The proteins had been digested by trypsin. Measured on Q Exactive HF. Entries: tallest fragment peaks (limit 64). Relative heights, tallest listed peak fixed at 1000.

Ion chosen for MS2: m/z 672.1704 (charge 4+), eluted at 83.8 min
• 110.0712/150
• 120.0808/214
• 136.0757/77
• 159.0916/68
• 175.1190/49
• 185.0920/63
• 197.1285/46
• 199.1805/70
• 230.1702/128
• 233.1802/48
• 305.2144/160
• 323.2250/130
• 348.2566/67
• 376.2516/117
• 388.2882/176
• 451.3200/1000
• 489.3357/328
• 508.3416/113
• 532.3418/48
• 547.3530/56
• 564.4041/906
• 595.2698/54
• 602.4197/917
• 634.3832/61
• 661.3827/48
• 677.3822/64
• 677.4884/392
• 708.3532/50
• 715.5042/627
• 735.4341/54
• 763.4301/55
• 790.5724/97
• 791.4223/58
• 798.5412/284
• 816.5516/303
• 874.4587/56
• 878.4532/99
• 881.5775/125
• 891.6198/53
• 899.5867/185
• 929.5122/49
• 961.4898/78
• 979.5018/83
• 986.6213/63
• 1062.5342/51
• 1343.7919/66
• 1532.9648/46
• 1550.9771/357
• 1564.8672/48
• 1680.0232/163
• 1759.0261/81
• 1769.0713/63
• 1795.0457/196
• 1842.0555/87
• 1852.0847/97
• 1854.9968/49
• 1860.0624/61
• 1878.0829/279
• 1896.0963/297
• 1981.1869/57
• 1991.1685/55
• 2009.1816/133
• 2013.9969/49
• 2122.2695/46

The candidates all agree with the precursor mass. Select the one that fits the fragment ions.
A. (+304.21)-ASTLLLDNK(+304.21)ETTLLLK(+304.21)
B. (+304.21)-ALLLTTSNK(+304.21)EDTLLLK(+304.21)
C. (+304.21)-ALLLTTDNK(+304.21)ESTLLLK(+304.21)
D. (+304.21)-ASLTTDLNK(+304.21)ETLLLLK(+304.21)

Choose B, (+304.21)-ALLLTTSNK(+304.21)EDTLLLK(+304.21).

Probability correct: 0.99
Assigned peaks: 305.2144: intact tag, 348.2566: a1, 376.2516: b1, 451.3200: y1, 489.3357: b2, 547.3530: int NK(+304.21), 564.4041: y2, 602.4197: b3, 634.3832: int SNK(+304.21), 677.3822: int K(+304.21)ED, 677.4884: y3, 715.5042: b4, 735.4341: int TSNK(+304.21), 763.4301: int SNK(+304.21)E, 790.5724: y4, 791.4223: int NK(+304.21)ED, 798.5412: b5-H2O, 816.5516: b5, 891.6198: y5, 899.5867: b6-H2O, 986.6213: b7-H2O, 1532.9648: b9-H2O, 1550.9771: b9, 1680.0232: b10, 1769.0713: y10, 1795.0457: b11, 1878.0829: b12-H2O, 1896.0963: b12, 1981.1869: a13, 1991.1685: b13-H2O, 2009.1816: b13, 2122.2695: b14